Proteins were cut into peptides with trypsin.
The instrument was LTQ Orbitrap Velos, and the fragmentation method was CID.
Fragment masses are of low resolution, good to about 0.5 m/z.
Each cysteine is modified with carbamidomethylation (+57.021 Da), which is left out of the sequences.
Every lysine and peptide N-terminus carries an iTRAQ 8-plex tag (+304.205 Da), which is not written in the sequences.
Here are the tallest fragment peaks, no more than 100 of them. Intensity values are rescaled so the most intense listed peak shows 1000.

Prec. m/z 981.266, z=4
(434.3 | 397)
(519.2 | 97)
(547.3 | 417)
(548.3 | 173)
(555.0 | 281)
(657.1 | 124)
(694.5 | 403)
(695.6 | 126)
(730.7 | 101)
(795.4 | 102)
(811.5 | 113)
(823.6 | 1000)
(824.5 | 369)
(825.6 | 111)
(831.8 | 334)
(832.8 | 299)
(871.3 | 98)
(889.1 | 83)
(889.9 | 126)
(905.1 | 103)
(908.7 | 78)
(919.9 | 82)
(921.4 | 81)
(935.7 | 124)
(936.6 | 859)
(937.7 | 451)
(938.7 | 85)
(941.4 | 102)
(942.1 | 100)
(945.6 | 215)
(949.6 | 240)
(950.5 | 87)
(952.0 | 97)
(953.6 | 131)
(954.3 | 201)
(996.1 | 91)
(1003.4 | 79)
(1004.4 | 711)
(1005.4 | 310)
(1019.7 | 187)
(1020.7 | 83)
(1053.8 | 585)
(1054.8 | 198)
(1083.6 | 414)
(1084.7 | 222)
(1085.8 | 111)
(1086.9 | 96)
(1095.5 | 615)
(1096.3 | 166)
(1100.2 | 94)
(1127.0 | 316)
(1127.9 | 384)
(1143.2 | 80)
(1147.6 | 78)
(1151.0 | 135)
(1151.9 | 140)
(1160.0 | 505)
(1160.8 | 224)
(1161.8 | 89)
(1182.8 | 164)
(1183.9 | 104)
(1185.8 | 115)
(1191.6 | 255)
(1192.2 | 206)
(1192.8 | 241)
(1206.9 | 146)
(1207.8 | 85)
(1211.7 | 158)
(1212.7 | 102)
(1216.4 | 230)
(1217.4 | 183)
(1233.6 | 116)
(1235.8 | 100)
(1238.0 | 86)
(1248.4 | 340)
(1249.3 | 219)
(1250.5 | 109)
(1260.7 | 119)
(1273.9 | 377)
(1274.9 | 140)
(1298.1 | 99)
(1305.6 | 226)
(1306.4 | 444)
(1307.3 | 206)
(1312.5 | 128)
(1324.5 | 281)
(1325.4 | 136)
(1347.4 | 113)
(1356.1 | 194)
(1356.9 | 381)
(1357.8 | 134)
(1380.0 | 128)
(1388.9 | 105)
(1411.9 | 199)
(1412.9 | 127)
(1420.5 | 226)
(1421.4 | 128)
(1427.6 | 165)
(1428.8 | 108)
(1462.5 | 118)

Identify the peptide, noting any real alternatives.
EIFELM(ox)QTDLEM(ox)VTEDLAQKVNRPYLR (99%)

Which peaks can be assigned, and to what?
823.6 is b4, 936.6 is b5, 1004.4 is y14^2, 1053.8 is y15^2, 937.7 is b5 isotope, 547.3 is b2, 1083.6 is b6, 694.5 is b3, 434.3 is b1, 824.5 is b4 isotope, 1248.4 is y18^2, 1127.0 is y16^2, 1420.5 is y21^2, 1084.7 is b6 isotope, 1211.7 is b7, 953.6 is y13^2, 695.6 is b3 isotope, 1212.7 is b7 isotope, 889.1 is y12^2, 908.7 is a5

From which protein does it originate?
Ankyrin repeat and IBR domain-containing protein 1 (Ankib1, D4A731, Rattus norvegicus), residues 679 to 705.

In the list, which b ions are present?
b1, b2, b3, b4, b5, b6 and b7.

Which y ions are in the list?
y12, y13, y14, y15, y16, y18 and y21.